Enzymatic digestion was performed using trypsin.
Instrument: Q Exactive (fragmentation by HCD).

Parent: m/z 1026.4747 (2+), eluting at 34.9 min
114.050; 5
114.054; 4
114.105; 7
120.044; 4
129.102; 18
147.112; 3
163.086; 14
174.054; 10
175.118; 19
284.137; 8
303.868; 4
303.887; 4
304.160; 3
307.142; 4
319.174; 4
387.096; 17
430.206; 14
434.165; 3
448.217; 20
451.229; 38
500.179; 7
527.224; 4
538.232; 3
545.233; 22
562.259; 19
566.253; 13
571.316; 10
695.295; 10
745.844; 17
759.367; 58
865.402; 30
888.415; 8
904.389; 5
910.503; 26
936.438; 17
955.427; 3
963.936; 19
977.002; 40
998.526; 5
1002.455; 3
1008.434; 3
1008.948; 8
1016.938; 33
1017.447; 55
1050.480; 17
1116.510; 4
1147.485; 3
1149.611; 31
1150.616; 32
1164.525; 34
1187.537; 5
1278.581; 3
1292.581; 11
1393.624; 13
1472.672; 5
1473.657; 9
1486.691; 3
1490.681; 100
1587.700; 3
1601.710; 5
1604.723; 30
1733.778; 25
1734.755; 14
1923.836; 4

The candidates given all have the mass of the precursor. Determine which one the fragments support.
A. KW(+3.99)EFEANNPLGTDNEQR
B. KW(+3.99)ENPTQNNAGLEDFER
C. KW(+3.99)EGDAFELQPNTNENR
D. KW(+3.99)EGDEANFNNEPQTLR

B, KW(+3.99)ENPTQNNAGLEDFER. Matches among the b and y ions: 6 for A, 25 for B, 6 for C and 6 for D.

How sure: high, 90%
Peak assignments:
- 175.118: y1
- 304.160: y2
- 319.174: b2
- 430.206: b3-H2O
- 434.165: internal W(+3.99)EN
- 448.217: b3
- 451.229: y3
- 545.233: b4-NH3
- 562.259: b4
- 566.253: y4
- 695.295: y5
- 745.844: y13 2+
- 865.402: y7
- 888.415: b7
- 936.438: y8
- 1002.455: b8
- 1050.480: y9
- 1116.510: b9
- 1147.485: y10-NH3
- 1164.525: y10
- 1187.537: b10
- 1292.581: y11
- 1393.624: y12
- 1472.672: y13-H2O
- 1473.657: y13-NH3
- 1486.691: b13
- 1490.681: y13
- 1587.700: y14-NH3
- 1601.710: b14
- 1604.723: y14
- 1733.778: y15
- 1923.836: y16